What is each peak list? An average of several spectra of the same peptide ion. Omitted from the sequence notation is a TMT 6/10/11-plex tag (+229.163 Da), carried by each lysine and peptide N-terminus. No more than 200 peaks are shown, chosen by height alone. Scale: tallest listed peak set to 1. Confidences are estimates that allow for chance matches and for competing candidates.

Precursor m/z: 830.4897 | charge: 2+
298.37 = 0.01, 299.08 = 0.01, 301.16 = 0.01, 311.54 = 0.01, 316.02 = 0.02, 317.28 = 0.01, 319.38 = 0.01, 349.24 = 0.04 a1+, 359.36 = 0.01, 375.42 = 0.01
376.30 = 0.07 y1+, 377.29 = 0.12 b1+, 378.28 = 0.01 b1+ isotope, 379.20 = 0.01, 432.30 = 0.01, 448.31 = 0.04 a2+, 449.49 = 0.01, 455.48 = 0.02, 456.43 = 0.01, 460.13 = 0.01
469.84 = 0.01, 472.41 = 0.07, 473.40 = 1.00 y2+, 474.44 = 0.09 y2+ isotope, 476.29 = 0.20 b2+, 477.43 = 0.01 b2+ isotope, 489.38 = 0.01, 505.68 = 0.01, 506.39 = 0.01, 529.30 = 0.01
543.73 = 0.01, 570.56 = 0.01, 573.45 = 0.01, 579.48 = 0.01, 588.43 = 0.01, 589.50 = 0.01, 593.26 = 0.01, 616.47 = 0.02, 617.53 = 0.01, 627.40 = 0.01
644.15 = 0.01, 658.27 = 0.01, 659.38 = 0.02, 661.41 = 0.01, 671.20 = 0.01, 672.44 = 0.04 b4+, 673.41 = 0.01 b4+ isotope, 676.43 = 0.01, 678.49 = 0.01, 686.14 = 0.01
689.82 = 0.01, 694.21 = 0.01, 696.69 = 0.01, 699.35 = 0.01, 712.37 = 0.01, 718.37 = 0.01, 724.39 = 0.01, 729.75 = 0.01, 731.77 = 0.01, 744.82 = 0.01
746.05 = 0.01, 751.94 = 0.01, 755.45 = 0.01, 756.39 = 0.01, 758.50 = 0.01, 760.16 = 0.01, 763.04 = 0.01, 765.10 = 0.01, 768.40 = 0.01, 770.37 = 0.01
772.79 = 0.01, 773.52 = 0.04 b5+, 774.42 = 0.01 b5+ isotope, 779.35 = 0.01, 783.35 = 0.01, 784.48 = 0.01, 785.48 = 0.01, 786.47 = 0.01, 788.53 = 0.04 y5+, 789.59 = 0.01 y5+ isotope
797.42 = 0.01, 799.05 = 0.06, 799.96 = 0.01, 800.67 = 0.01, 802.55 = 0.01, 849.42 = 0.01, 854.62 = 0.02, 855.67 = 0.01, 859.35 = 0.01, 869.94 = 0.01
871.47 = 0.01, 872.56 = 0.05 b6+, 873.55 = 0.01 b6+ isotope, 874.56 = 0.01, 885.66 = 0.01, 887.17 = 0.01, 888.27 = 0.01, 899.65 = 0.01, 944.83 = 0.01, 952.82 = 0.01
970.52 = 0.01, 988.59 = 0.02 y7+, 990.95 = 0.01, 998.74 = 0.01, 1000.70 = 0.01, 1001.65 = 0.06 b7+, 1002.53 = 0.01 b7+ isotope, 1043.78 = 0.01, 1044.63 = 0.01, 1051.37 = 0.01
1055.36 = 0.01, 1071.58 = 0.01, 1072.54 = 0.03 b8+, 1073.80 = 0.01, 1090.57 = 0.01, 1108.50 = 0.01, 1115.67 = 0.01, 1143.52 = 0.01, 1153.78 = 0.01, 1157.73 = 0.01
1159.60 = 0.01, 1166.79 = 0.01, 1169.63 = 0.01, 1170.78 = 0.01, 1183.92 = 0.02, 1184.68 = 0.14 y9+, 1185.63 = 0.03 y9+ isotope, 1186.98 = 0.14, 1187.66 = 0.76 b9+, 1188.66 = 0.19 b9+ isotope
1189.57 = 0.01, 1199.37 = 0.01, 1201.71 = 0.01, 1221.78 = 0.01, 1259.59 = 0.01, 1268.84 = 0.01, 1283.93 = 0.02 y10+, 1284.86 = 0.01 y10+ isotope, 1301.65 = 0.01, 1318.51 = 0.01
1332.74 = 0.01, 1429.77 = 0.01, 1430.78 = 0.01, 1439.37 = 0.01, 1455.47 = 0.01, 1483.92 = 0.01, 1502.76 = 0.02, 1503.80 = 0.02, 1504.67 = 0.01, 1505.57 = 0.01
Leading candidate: FVPVTVEADPK [99%]
Mods: only the fixed ones
Formula: C72[13C]8H128N14[15N]2O21
Monoisotopic mass: 1658.9649 Da
Intensity explained: 75%
Protein match: DIMBOA UDP-glucosyltransferase BX9 (BX9, B4G072)
Taxon: Zea mays
Residues the ladder does not order: P3-V4

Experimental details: Species: Zea mays. Fragmentation was carried out by CID. Fragment tolerance: 0.5 m/z.